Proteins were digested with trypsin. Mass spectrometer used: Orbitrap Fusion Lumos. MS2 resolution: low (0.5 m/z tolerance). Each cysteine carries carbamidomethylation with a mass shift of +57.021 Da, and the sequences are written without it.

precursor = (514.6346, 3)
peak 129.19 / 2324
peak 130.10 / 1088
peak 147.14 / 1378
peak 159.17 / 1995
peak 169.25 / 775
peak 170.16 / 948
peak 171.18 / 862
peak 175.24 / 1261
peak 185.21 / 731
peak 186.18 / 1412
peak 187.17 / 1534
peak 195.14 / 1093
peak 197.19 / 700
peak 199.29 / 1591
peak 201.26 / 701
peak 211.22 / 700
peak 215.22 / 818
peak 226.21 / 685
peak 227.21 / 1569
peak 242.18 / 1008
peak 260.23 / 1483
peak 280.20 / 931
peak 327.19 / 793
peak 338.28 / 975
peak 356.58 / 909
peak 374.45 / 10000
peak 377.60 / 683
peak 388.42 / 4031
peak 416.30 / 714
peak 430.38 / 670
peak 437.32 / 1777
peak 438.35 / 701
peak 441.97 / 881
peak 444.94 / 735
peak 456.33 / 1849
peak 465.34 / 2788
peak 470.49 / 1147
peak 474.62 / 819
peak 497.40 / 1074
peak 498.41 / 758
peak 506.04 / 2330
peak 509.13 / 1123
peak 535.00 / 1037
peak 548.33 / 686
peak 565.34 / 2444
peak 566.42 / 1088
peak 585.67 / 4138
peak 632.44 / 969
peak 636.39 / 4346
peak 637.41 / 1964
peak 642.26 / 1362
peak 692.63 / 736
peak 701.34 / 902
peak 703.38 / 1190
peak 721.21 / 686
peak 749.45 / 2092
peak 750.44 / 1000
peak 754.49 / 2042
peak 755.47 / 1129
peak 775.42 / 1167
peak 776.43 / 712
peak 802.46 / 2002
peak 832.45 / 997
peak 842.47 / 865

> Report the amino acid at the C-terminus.
Lysine [K].

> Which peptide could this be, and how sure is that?
TGTLTEGKPQVVAIK
Estimated probability: 0.99

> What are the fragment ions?
y11^2 at 585.67, y7 at 754.49, b2 at 159.17, y2 at 260.23, y1 at 147.14, y9^2 at 470.49, y7+i at 755.47, y10^2 at 535.00, b3-18 or y2-18 at 242.18, y8^2 at 441.97, y13^2 at 692.63, y14^2 at 721.21, y4 at 430.38